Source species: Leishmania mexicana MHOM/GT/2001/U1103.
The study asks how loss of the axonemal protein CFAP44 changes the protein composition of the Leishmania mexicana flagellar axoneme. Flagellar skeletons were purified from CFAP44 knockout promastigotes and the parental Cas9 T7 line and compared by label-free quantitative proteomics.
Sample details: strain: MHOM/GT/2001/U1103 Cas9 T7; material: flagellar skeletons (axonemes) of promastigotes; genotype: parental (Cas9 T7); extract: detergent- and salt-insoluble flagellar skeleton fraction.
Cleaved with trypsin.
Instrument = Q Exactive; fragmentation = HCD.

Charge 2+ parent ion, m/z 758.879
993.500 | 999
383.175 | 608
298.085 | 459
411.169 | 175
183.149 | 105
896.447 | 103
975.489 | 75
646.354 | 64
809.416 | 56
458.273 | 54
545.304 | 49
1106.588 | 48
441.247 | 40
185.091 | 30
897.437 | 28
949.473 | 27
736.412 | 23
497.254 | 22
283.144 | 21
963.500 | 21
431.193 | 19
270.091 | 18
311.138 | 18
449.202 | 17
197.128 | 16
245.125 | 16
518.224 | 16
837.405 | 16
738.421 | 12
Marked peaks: 993.500 y9; 383.175 a4; 298.085 b3; 411.169 b4; 896.447 y8; 975.489 y9-H2O; 646.354 y6; 809.416 y7; 458.273 y4; 545.304 y5; 1106.588 y10; 441.247 y4-NH3; 185.091 PS internal; 497.254 y9++; 270.091 a3; 449.202 PSYT internal; 197.128 PV internal; 245.125 y2-NH3
Peptide candidates:
- C[Pyro-carbamidomethyl]GPILPSYTSPVSR (leaning, 70%)
Measured neutral mass: 1515.743 Da